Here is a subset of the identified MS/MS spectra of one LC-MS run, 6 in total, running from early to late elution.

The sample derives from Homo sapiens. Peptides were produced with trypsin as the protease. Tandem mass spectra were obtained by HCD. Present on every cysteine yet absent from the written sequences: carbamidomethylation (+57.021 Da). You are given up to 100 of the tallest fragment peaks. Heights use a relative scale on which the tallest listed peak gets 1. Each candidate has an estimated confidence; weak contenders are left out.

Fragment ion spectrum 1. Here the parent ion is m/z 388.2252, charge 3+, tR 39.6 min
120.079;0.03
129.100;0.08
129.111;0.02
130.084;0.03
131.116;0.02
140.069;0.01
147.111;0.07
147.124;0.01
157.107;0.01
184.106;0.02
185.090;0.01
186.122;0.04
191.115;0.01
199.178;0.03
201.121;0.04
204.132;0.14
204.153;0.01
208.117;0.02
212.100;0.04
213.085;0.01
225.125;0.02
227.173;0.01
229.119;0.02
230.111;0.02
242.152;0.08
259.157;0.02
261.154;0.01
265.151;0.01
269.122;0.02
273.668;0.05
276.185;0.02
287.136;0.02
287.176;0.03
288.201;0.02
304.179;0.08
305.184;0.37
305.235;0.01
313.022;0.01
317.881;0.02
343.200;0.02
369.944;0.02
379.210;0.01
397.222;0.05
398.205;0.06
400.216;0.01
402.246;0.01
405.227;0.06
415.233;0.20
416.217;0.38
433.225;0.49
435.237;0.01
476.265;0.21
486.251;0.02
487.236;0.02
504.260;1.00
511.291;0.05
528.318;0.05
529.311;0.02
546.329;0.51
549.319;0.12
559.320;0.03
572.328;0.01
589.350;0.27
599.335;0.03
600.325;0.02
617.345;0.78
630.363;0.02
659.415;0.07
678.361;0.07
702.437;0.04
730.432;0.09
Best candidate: RFEALLQTGK
Confidence: confident, 99%
Protein: Interleukin-1 receptor-associated kinase 4 (IRAK4, Q9NWZ3); Residues: 55-64
Peak assignments: {"504.26": "b4", "617.35": "b5", "546.33": "y5", "433.23": "b3", "416.22": "y4-NH3", "305.18": "y3", "589.35": "a5", "476.27": "a4", "415.23": "y4-H2O", "730.43": "b6", "242.15": "internal LQ", "304.18": "b2", "659.42": "y6", "405.23": "a3", "528.32": "y5-H2O", "273.67": "y5^2+", "702.44": "a6", "599.34": "b5-H2O", "287.18": "y3-H2O", "486.25": "b4-H2O", "287.14": "internal QTG", "487.24": "b4-NH3", "343.20": "internal LQT", "276.19": "a2"}

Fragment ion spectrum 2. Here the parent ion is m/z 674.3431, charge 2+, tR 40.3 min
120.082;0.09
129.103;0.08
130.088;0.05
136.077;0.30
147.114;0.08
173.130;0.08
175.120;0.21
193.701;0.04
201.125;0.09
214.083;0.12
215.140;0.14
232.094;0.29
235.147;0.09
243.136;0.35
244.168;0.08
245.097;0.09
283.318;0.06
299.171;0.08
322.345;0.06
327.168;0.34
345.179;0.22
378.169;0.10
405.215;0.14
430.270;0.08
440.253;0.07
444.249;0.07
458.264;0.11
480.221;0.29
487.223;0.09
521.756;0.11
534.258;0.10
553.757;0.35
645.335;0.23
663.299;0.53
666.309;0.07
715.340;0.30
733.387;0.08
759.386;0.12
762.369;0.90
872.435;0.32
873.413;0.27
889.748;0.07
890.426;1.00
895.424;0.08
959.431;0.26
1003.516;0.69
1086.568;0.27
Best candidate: SGSLLQVEETER
Confidence: confident, 99%
Protein: Protein phosphatase Slingshot homolog 1 (SSH1, Q8WYL5); Residues: 581-592
Peak assignments: {"890.43": "y7", "762.37": "y6", "1003.52": "y8", "663.30": "y5", "327.17": "b4-H2O", "232.09": "b3", "345.18": "b4", "175.12": "y1", "405.22": "y3", "214.08": "b3-H2O", "458.26": "b5", "534.26": "y4", "201.13": "internal SL", "173.13": "internal SL-CO", "430.27": "a5", "440.25": "b5-H2O"}

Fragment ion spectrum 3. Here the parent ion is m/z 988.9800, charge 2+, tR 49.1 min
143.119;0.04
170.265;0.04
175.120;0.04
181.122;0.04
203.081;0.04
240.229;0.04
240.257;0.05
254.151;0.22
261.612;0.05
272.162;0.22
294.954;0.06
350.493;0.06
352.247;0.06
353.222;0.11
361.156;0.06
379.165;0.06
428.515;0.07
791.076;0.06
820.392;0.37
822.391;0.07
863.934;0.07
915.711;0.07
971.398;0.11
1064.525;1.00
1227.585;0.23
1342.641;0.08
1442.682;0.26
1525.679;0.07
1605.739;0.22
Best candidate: AVTVYTNYPFPGETFNR with an M+1 precursor
Confidence: probable, 90%
Protein: Glycogen debranching enzyme (AGL, P35573); Residues: 43-59
Peak assignments: {"1064.53": "y9", "820.39": "y7", "1442.68": "y12", "1227.59": "y10", "254.15": "b3-H2O", "1605.74": "y13", "272.16": "b3", "353.22": "b4-H2O", "379.17": "internal YTN", "175.12": "y1", "143.12": "a2"}

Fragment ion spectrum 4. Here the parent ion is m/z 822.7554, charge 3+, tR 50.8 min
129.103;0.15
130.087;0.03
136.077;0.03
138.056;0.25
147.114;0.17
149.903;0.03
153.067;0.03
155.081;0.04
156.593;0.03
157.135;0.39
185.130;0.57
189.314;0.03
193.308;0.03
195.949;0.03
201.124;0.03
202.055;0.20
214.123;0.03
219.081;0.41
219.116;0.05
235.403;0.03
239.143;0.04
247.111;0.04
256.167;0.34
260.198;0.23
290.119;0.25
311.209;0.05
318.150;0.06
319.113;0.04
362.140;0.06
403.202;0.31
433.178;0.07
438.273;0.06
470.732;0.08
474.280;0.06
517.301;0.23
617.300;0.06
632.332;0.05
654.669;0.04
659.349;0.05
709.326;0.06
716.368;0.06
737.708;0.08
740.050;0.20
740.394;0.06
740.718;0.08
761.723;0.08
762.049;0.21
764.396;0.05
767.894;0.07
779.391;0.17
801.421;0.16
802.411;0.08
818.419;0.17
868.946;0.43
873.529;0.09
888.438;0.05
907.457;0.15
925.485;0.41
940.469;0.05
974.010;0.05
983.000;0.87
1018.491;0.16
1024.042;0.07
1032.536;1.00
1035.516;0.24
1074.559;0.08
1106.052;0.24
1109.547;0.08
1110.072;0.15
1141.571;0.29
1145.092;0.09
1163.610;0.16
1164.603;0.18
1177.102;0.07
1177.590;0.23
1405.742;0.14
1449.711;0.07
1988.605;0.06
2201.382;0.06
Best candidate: LAAM(ox)VDITTEELKQQFDQEIK
Confidence: confident, 99%
Protein: Interleukin-1 receptor-associated kinase 4 (IRAK4, Q9NWZ3); Residues: 215-235
Peak assignments: {"1032.54": "y17^2+", "983.00": "y16^2+", "185.13": "b2", "868.95": "y14^2+", "925.49": "y15^2+", "219.08": "internal AM(ox)", "157.14": "a2", "256.17": "b3", "403.20": "b4", "1141.57": "y19^2+", "290.12": "internal AAM(ox)", "1106.05": "y18^2+", "1035.52": "y8", "517.30": "y4", "260.20": "y2", "147.11": "y1", "818.42": "y13^2+", "779.39": "y6", "1018.49": "y8-NH3", "1163.61": "y9", "801.42": "p-CH4SO^3+", "129.10": "y1-H2O", "907.46": "y7", "1405.74": "y11", "737.71": "y18^3+", "433.18": "internal AM(ox)VD", "767.89": "y12^2+", "318.15": "internal AM(ox)V", "438.27": "b5-CH4SO", "362.14": "internal M(ox)VD", "617.30": "b6", "632.33": "y5", "219.12": "internal M(ox)V-CO", "247.11": "internal M(ox)V", "130.09": "y1-NH3"}

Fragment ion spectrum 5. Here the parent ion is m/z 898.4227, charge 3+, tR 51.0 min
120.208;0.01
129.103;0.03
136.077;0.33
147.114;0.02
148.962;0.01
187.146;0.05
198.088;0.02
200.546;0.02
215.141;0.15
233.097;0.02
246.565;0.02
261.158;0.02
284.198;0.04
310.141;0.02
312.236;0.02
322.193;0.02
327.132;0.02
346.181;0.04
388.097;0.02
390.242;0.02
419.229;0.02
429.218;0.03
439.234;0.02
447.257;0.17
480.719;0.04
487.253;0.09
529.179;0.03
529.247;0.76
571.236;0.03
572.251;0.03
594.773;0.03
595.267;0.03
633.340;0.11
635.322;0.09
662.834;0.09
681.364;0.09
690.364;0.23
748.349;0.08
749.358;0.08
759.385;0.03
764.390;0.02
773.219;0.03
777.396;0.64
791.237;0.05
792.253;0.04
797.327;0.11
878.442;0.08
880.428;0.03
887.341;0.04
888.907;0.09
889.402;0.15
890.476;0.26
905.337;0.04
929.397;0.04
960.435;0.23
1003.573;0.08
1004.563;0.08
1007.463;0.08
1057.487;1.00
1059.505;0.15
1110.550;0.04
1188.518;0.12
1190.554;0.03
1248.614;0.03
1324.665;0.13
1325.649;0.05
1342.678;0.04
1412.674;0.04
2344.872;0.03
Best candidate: TLMTPVQNLEQSYMPPDSSSPENK
Confidence: probable, 90%
Protein: Interleukin-1 receptor-associated kinase 4 (IRAK4, Q9NWZ3); Residues: 133-156
Peak assignments: {"1057.49": "y10", "529.25": "y10^2+", "136.08": "imm(Y)", "960.44": "y9", "215.14": "b2", "1324.67": "b12-H2O", "1188.52": "y11", "681.36": "internal PVQNLE", "487.25": "y4", "748.35": "y7", "187.15": "a2", "1325.65": "b12-NH3", "1342.68": "b12", "346.18": "b3", "1110.55": "b10-NH3", "480.72": "y9^2+", "129.10": "y1-H2O", "571.24": "internal PPDSSS", "594.77": "y11^2+", "429.22": "b4-H2O", "261.16": "y2", "439.23": "internal PVQN", "310.14": "internal PPD", "147.11": "y1", "233.10": "internal MT"}

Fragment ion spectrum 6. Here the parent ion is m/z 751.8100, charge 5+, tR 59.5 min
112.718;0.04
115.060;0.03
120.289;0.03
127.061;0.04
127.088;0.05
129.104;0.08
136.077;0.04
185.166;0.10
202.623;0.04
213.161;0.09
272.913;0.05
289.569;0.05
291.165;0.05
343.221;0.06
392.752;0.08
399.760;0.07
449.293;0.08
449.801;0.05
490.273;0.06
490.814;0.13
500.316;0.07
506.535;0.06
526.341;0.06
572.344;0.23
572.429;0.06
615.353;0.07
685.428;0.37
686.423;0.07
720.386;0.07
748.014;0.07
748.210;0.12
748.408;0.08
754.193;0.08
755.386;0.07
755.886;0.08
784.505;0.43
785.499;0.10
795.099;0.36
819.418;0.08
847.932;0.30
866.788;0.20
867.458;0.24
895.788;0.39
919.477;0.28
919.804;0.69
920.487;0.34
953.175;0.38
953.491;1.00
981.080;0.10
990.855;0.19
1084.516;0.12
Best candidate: LVKTGSVVLTASTDLRGYVVGQALQLHADVENQSGK with an M+1 precursor
Confidence: probable, 90%
Protein: Arrestin domain-containing protein 1 (ARRDC1, Q8N5I2); Residues: 160-195
Peak assignments: {"919.80": "y26^3+ 13C", "784.51": "b8", "895.79": "y25^3+", "953.18": "y27^3+", "685.43": "b7", "847.93": "y16^2+", "919.48": "y26^3+", "866.79": "y24^3+", "990.86": "y28^3+", "490.81": "b10-H2O^2+", "748.21": "p-NH3^5+", "1084.52": "y10", "185.17": "a2", "981.08": "b19^2+", "213.16": "b2", "449.29": "b9^2+", "755.89": "y14^2+ 13C", "392.75": "b8^2+", "748.41": "p-NH3^5+ 13C", "129.10": "y1-H2O", "819.42": "y15^2+", "748.01": "p-H2O^5+", "755.39": "y14^2+", "526.34": "b11-H2O^2+", "343.22": "b7^2+", "291.17": "y3", "136.08": "imm(Y)"}